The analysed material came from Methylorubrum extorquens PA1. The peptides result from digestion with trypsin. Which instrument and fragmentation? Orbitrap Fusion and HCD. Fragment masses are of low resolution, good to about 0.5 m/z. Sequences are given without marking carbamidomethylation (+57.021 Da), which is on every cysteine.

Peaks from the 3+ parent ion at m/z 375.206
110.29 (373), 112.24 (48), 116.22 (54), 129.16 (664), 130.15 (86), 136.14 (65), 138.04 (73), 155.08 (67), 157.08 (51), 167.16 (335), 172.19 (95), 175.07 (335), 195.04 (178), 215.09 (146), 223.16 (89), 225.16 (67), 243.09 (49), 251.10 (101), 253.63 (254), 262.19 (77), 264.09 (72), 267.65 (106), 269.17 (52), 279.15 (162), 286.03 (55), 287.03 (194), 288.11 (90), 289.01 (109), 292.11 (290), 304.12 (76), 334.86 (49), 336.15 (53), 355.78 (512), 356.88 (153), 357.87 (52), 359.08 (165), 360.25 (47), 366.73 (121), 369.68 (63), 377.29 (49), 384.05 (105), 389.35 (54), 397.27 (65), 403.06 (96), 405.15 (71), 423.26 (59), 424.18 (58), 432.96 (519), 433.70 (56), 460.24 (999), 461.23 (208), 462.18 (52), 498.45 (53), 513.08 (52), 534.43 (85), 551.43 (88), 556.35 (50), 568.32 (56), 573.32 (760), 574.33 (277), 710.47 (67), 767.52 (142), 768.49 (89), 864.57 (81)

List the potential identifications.
KMPGHLGVER
Match probability: 0.99

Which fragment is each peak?
y1 175.07 | y2 304.12 | y3 403.06 | y4 460.24 | y5 573.32 | y6 710.47 | y6++ 355.78 | y7 767.52 | y7++ 384.05 | y8 864.57 | y8++ 432.96 | y8+++ 289.01 | y9++ 498.45 | b5 551.43 | y1-H2O 157.08 | y2-H2O 286.03 | b2-NH3 243.09 | y5++ or y2-NH3 287.03 | immonium H 110.29 | y4 M+1 461.23 | y5 M+1 574.33 | y7 M+1 768.49

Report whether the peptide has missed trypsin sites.
1 (after K1).